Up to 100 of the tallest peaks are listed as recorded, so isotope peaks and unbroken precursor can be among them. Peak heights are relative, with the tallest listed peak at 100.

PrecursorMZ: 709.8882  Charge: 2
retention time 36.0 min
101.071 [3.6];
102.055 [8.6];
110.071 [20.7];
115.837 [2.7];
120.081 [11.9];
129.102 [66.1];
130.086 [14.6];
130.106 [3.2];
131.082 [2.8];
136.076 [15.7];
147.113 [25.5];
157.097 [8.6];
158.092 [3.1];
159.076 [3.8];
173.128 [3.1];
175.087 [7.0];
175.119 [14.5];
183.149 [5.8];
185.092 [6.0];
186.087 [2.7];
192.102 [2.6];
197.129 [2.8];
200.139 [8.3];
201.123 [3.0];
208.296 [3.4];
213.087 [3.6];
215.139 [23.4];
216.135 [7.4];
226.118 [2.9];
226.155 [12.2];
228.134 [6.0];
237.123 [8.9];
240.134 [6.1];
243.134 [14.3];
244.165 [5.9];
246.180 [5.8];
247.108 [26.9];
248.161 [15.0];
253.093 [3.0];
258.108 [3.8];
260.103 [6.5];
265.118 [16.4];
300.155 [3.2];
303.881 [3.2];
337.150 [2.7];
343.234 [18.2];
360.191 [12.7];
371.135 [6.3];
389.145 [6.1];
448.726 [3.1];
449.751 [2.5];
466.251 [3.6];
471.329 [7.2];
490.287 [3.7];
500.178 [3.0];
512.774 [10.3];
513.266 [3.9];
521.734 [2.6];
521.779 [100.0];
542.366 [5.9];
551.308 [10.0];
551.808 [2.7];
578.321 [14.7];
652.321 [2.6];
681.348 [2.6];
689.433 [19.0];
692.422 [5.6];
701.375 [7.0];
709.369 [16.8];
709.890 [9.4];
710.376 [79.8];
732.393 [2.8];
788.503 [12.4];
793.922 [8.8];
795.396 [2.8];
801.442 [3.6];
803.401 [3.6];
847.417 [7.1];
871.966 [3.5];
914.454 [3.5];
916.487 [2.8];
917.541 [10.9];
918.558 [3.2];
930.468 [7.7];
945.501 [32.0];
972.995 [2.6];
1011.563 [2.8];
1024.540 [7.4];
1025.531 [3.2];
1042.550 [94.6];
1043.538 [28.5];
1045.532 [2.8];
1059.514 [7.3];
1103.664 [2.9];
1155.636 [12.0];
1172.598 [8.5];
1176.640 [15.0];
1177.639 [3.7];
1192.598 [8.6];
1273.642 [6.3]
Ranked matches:
1. LEGW[Oxidation]EVFAKPKV [0.90]
Monoisotopic mass: 1417.7606 Da
Mass error: +0.9 ppm
Share of listed intensity explained: 18%
Cleavages seen: 9 of 11
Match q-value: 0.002
Species: Homo sapiens
Assigned peaks: 102.06 [imm E], 120.08 [imm F], 215.14 [a2], 243.13 [b2], 246.18 [y2], 300.16 [b3], 343.23 [y3], 471.33 [y4], 542.37 [y5], 551.31 [y9-H2O²⁺], 551.81 [y9-H2O²⁺ iso1], 689.43 [y6], 701.38 [precursor-NH3²⁺], 709.89 [precursor²⁺], 788.50 [y7], 917.54 [y8], 1059.51 [b9-NH3], 1176.64 [y10], 1177.64 [y10 iso1]

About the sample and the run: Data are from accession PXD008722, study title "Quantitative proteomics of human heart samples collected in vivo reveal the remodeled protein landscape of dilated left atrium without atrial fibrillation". Species sampled: Homo sapiens. Sample details: material: right atrium biopsy; clinical group: mitral valve regurgitation; fraction: 4. Proteins were proteolysed with trypsin. The instrument in this experiment was Q Exactive; ions were fragmented by HCD.